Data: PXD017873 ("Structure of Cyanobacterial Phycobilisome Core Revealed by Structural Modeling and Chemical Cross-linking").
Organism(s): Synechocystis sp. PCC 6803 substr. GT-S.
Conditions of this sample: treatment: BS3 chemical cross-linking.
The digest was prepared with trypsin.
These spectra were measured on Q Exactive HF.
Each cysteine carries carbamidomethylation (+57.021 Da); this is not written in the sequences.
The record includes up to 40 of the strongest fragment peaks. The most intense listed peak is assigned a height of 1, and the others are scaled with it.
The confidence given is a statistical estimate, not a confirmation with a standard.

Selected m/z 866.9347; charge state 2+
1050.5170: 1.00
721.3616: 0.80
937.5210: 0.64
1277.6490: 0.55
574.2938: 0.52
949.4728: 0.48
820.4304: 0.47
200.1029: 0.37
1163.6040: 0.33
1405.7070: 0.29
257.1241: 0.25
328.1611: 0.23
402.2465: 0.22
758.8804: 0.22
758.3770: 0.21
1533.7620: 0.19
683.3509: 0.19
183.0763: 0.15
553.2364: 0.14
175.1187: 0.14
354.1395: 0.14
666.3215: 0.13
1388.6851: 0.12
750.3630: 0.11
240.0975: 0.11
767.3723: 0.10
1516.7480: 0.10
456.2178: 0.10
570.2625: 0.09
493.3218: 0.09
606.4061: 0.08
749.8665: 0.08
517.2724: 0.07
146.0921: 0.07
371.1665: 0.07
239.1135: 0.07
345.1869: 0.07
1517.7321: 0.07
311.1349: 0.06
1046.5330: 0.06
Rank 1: AQQQNLTEVFGDNLR
Reliability: confident, 99%
Modifications: none | Mass error: +0.5 ppm | Explained intensity: 82% | Cleavages seen: 12 of 14 | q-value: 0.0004 | Protein match: ATP synthase subunit delta (atpH, P27180) | Neutral mass: 1731.855 Da
Fragment matches: y9 = 1050.5170, y6 = 721.3616, y11 = 1277.6490, y5 = 574.2938, y8 = 949.4728, y7 = 820.4304, b2 = 200.1029, y10 = 1163.6040, y12 = 1405.7070, internal-QQ = 257.1241, b3 = 328.1611, y3 = 402.2465, y13-H2O(2+) 13C = 758.8804, y13-H2O(2+) = 758.3770, y13 = 1533.7620, b6 = 683.3509, b2-NH3 = 183.0763, b5-NH3 = 553.2364, y1 = 175.1187, b6-NH3 = 666.3215, y12-NH3 = 1388.6851, y13-NH3 = 1516.7480, b4 = 456.2178, b5 = 570.2625, y4 = 517.2724, internal-QQN = 371.1665, b3-NH3 = 311.1349